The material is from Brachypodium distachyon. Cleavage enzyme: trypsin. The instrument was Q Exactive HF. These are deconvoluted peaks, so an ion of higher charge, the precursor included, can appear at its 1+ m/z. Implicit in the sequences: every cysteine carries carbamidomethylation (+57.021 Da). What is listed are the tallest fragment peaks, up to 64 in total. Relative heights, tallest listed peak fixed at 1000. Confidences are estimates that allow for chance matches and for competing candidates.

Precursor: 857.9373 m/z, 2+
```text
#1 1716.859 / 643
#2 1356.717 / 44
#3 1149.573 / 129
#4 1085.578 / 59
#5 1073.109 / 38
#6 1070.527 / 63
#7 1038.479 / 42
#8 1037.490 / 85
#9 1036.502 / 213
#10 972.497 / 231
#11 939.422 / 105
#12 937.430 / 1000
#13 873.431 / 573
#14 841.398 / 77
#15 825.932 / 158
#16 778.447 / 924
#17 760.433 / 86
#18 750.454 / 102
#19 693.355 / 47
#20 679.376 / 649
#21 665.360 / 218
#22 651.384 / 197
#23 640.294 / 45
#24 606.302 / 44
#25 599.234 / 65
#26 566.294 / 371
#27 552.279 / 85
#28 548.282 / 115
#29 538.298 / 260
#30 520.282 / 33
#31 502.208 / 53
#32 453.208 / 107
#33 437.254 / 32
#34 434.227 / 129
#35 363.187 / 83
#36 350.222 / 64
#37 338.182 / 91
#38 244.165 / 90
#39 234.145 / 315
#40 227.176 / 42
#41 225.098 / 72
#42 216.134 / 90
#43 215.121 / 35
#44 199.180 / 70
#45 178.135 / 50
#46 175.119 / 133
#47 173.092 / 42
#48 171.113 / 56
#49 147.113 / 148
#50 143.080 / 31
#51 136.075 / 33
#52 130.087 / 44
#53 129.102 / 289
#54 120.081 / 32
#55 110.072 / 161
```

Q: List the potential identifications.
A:
1. LLDSHLVPM(ox)STAAESK - 99%

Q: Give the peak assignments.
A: 147.113 is y1; 234.145 is y2; 363.187 is y3; 434.227 is y4; 606.302 is y6; 937.430 is y9; 1036.502 is y10; 1149.573 is y11; 227.176 is b2; 566.294 is b5; 679.376 is b6; 778.447 is b7; 129.102 is y1-H2O; 130.087 is y1-NH3; 216.134 is y2-H2O; 873.431 is y9-CH4SO; 972.497 is y10-CH4SO; 1085.578 is y11-CH4SO; 548.282 is b5-H2O; 760.433 is b7-H2O; 199.180 is a2; 538.298 is a5; 651.384 is a6; 750.454 is a7; 143.080 is int(AA); 173.092 is int(TA); 225.098 is int(SH); 338.182 is int(SHL); 437.254 is int(SHLV); 453.208 is int(LDSH); 110.072 is imm H

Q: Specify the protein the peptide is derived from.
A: GF14b protein (GF14b, I1I791), residues 104 to 119.

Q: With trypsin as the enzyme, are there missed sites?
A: No missed sites.

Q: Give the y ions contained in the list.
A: y1, y2, y3, y4, y6, y9, y10 and y11.